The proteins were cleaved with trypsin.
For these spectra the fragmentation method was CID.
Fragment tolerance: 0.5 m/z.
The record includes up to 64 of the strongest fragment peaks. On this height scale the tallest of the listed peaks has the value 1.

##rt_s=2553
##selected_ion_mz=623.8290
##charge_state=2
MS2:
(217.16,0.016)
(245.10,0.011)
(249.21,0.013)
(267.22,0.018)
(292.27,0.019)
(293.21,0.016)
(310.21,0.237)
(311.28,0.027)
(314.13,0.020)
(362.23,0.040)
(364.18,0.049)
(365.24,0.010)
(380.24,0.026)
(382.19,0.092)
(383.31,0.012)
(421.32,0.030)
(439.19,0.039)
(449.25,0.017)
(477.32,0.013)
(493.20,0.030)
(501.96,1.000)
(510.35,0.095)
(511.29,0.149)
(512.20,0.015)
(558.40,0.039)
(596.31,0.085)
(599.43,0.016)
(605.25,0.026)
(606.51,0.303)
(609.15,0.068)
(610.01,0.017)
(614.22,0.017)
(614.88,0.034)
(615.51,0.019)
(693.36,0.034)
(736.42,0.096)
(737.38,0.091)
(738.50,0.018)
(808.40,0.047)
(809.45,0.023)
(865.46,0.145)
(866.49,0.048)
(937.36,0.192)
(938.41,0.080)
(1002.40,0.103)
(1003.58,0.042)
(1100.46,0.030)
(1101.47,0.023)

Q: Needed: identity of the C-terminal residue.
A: K, that is, lysine.

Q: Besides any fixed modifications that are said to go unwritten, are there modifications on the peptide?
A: No reportable modification.

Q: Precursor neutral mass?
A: 1245.643 Da, calculated as (m/z − 1.00728) × 2.

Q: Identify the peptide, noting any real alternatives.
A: MIHEIIAEYK
ID confidence: 0.99

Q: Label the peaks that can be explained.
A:
501.96,y8 2+
310.21,y2
937.36,b8
511.29,b4
865.46,y7
1002.40,y8
736.42,y6
510.35,y4
382.19,b3
596.31,a5
938.41,b8 iso1
364.18,b3-H2O
866.49,y7 iso1
808.40,b7
1003.58,y8 iso1
558.40,y9 2+
439.19,y3
614.88,prec-H2O 2+
1100.46,b9
421.32,y3-H2O
605.25,y5-H2O
1101.47,b9 iso1
809.45,b7 iso1
217.16,a2
512.20,b4 iso1
383.31,b3 iso1
245.10,b2
365.24,b3-H2O iso1

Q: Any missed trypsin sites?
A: None present.

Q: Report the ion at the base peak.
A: For m/z 501.96, the assignment is y8 2+: the last 8 residues (HEIIAEYK), charge 2+.

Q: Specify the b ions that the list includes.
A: b2, b3, b4, b7, b8 and b9.

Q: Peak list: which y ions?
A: y2, y3, y4, y6, y7, y8 and y9.